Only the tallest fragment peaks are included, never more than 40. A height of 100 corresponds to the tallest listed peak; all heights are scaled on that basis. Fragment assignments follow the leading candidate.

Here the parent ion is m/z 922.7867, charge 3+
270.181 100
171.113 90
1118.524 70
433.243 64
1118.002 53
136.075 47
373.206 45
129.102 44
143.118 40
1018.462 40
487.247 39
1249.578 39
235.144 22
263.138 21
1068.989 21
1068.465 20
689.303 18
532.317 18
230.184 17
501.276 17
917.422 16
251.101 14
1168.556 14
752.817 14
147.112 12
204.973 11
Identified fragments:
y1 +K 147.112
y3 +PE 373.206
y4 +N 487.247
y6 +SD 689.303
y8 +EV 917.422
y18²⁺ 1068.465
y19²⁺ +V 1118.002
b2 +AV 171.113
b3 +V 270.181
b4 +Y 433.243
b5 +V 532.317
y1-H2O 129.102
a2 143.118
int(VY-CO) 235.144
int(VY) 263.138
imm. Y 136.075
Ranking: {"AVVYVVTGENFNRWDVEVSDNPEK": "90%"}
PTMs: none
Formula: C123H184N32O41
Matched intensity: 72%
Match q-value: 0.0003
Observed mass: 2765.338 Da
Residues the ladder does not order: A1-V2, T7-V16, E17-V18, S19-D20, P22-E23

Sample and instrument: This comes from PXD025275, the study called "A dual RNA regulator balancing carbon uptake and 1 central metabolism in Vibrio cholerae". The sample derives from Vibrio cholerae O1 biovar El Tor str. N16961. Proteins were proteolysed with trypsin. Spectra were recorded on Q Exactive Plus using HCD fragmentation.